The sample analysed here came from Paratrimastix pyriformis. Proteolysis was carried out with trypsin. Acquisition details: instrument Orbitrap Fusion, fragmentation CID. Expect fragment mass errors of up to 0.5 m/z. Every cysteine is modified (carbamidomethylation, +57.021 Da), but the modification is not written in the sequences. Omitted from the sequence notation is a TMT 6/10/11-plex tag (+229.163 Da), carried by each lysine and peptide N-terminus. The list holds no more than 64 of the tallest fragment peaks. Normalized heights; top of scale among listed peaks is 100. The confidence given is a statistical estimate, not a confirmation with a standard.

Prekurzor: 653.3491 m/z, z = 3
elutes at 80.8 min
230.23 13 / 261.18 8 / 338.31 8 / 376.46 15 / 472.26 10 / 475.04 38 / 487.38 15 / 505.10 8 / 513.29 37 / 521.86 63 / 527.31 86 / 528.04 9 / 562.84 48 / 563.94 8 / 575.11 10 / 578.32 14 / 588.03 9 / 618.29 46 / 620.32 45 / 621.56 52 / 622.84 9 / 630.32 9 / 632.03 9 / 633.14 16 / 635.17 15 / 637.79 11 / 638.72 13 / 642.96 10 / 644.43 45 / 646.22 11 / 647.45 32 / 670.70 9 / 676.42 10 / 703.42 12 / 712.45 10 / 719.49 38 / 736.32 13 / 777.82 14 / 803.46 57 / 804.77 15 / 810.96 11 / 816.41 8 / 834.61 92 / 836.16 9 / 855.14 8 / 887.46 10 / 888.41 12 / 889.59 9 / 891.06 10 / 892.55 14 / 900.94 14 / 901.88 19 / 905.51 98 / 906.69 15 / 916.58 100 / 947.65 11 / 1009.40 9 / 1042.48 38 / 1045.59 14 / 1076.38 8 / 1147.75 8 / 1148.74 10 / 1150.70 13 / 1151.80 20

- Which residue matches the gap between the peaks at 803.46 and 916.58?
  Observed difference: 113.12. Matching residue: leucine or isoleucine (L/I). Residue mass: 113.08.

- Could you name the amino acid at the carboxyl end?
  Arginine, written R.

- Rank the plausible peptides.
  {"GTVMGQLHADTTLAASR": 0.99}

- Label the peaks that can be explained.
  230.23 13 [n/a] / 261.18 8 [n/a] / 338.31 8 [n/a] / 376.46 15 [n/a] / 472.26 10 [n/a] / 475.04 38 [n/a] / 487.38 15 [b3+] / 505.10 8 [n/a] / 513.29 37 [n/a] / 521.86 63 [y10++] / 527.31 86 [b8++] / 528.04 9 [n/a] / 562.84 48 [b9++] / 563.94 8 [n/a] / 575.11 10 [n/a] / 578.32 14 [y11++] / 588.03 9 [n/a] / 618.29 46 [b4+ or y6+] / 620.32 45 [b10++] / 621.56 52 [n/a] / 622.84 9 [n/a] / 630.32 9 [n/a] / 632.03 9 [n/a] / 633.14 16 [n/a] / 635.17 15 [n/a] / 637.79 11 [n/a] / 638.72 13 [n/a] / 642.96 10 [n/a] / 644.43 45 [n/a] / 646.22 11 [n/a] / 647.45 32 [precursor-H2O+++] / 670.70 9 [y13++ or b11++] / 676.42 10 [n/a] / 703.42 12 [n/a] / 712.45 10 [b12-H2O++] / 719.49 38 [y7+] / 736.32 13 [y14++] / 777.82 14 [n/a] / 803.46 57 [b6+] / 804.77 15 [n/a] / 810.96 11 [n/a] / 816.41 8 [y8-H2O+] / 834.61 92 [y8+] / 836.16 9 [n/a] / 855.14 8 [n/a] / 887.46 10 [y9-H2O+] / 888.41 12 [n/a] / 889.59 9 [n/a] / 891.06 10 [n/a] / 892.55 14 [b16++] / 900.94 14 [n/a] / 901.88 19 [n/a] / 905.51 98 [y9+] / 906.69 15 [y9+ isotope] / 916.58 100 [b7+] / 947.65 11 [n/a] / 1009.40 9 [n/a] / 1042.48 38 [y10+] / 1045.59 14 [n/a] / 1076.38 8 [n/a] / 1147.75 8 [n/a] / 1148.74 10 [n/a] / 1150.70 13 [n/a] / 1151.80 20 [n/a]

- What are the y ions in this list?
  y7, y8, y9, y10, y11 and y14.

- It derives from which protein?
  CUB domain-containing protein (PAPYR_7795, A0ABQ8UC56), residues 622 to 638; number of other genes with the same peptide: 1.

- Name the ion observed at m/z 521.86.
  The ion y10++ accounts for m/z 521.86: the last 10 residues (HADTTLAASR), charge 2+.

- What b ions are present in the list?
  b3, b6, b7, b8, b9, b10 and b16.